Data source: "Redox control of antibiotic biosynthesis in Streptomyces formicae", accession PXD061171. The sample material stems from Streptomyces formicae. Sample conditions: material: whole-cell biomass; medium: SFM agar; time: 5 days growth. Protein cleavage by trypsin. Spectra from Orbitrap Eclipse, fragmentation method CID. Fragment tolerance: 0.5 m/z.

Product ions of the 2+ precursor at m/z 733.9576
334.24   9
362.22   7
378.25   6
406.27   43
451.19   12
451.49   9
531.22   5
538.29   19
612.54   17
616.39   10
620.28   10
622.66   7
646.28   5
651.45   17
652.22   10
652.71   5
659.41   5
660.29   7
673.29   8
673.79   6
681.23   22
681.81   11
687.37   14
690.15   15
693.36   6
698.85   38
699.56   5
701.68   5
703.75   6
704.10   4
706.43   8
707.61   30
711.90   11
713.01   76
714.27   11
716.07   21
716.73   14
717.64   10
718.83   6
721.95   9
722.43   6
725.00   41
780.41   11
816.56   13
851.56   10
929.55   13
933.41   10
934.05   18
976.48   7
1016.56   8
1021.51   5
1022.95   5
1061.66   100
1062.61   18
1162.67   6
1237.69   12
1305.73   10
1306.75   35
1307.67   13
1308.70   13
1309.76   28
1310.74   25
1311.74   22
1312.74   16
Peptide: [+304.2071]-TPLAELSK[+304.2071]
Est. probability: 0.99
PTMs: a TMTpro tag on the N-terminus and a TMTpro tag on K8 | Formula: C54[13C]14H117N11[15N]4O19 | Precursor error: +0.4 ppm | Intensity explained: 35% | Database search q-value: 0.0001 | From protein: ABC transporter ATP-binding protein (KY5_6216, A0A291QIC9) | Protein positions: 123-130 | Taxon: Streptomyces formicae | Measured neutral mass: 1465.901 Da
Labelled peaks: y(1)+ 451.19 | y(2)+ 538.29 | y(3)+ 651.45 | y(4)+ 780.41 | y(5)+ 851.56 | y(7)+ 1061.66 | b(1)+ 406.27 | b(3)+ 616.39 | b(4)+ 687.37 | b(5)+ 816.56 | b(6)+ 929.55 | b(7)+ 1016.56 | a(1)+ 378.25 | a(4)+ 659.41 | p-H2O++ 725.00 | y(7)+ isotope 1062.61